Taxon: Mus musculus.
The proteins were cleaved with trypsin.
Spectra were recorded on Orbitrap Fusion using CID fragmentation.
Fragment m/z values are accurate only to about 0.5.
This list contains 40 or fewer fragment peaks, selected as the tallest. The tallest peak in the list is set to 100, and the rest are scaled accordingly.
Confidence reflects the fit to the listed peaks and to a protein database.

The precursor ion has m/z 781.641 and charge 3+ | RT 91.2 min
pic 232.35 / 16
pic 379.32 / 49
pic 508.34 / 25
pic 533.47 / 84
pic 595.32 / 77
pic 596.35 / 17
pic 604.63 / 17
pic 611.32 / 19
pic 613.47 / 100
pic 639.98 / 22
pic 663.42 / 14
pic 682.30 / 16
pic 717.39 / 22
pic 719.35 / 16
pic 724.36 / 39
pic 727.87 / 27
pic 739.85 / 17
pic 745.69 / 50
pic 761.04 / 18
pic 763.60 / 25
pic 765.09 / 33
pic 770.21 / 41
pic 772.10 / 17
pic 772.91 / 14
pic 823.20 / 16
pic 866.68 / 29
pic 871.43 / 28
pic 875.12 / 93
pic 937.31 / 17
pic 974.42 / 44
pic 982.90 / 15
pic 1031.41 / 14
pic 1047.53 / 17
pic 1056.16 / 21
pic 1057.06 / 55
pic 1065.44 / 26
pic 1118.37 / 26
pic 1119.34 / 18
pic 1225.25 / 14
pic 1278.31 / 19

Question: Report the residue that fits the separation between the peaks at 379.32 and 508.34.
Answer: gap=129.02; residue=glutamate (E); residue mass=129.04

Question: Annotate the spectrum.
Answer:
y3 +FGR 379.32
y4 +E 508.34
y5 +S 595.32
y6 +E 724.36
y7 +F 871.43
y8 +C(+57.02) 1031.41
y9 +S 1118.37
y10²⁺ +C(+57.02) 639.98
y12²⁺ +NQ 761.04
b4 663.42
b6 +C(+57.02)N 937.31
b7 +Q 1065.44
b7²⁺ 533.47
b8²⁺ +C(+57.02) 613.47
b12²⁺ 875.12
b14²⁺ +SE 982.90
b10-H2O²⁺ 727.87
b15-H2O²⁺ or b7-H2O 1047.53
y5 13C 596.35
y9 13C 1119.34

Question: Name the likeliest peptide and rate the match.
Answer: (+229.16)-GEC(+57.02)SC(+57.02)NQC(+57.02)SC(+57.02)FESEFGR
Confidence: 0.99

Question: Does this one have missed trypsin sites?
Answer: No missed sites.